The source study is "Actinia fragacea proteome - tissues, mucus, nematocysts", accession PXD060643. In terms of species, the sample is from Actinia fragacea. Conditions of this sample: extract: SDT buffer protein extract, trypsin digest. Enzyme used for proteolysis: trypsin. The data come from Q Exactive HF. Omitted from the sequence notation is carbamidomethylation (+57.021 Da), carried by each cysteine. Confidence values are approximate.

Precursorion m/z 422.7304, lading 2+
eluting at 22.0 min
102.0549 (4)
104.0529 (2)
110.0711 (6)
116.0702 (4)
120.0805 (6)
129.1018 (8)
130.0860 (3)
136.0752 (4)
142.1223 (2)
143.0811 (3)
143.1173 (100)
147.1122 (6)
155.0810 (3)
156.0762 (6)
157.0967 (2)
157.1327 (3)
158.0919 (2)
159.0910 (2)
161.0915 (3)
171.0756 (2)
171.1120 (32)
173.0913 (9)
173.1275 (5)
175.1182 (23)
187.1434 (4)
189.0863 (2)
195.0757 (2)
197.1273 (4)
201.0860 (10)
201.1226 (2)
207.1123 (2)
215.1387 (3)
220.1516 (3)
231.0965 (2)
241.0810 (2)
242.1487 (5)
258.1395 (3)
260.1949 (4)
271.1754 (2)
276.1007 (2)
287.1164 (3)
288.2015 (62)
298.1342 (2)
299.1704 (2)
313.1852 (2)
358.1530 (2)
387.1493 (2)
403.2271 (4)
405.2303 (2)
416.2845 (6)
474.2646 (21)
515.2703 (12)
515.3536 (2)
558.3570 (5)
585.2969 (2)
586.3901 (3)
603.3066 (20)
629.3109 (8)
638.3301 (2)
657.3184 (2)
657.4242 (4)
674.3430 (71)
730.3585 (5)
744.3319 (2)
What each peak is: 175.12 y1 +R, 288.20 y2 +L, 403.23 y3 +D, 474.26 y4 +A, 603.31 y5 +E, 674.34 y6 +A, 171.11 b2 +GI, 242.15 b3 +A, 158.09 y1-NH3, 271.18 y2-NH3, 585.30 y5-H2O, 657.32 y6-NH3, 143.12 a2, 173.09 AE-CO internal, 201.09 AE internal, 387.15 AEAD internal, 102.05 imm. E
Call: GIAEADLR
Probability: 99%
Chemical formula: C35H61N11O13 | Calculated monoisotopic mass: 843.4450 Da | Mass error: +1.4 ppm | Bonds covered: 6 of 7 | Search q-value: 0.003 | Neutral mass: 843.446 Da | Order not fixed by the main ion series: G1-I2